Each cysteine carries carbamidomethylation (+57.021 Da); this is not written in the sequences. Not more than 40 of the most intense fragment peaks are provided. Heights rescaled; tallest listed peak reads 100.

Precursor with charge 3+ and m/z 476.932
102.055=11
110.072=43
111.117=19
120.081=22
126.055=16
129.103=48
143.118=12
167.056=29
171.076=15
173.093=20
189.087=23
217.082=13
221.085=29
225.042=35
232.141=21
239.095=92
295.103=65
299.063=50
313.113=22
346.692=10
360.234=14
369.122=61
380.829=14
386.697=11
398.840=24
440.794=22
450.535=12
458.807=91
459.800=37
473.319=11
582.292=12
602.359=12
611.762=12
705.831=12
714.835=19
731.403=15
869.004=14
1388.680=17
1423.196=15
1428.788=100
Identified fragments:
102.055: imm E
232.141: y2
360.234: y3
473.319: y4
582.292: b5-NH3
602.359: y5
731.403: y6
Top candidate: KIDQNVEELKGR
Posterior probability: 90%
Formula: C60H105N19O21; Theoretical neutral mass: 1427.7732 Da; Bonds covered: 5 of 11; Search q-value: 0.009; Protein match: Apolipoprotein A-IV (APOA4, P06727); Position in protein: 189-200; Organism: Homo sapiens; Order taken from the database: K1-V6, G11-R12

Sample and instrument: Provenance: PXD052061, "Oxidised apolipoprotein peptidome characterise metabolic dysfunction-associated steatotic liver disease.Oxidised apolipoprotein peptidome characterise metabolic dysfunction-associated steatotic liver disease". Species of origin: Homo sapiens. Sample conditions: material: serum. Digestion protocol: none (no protease). Spectrometer: Q Exactive.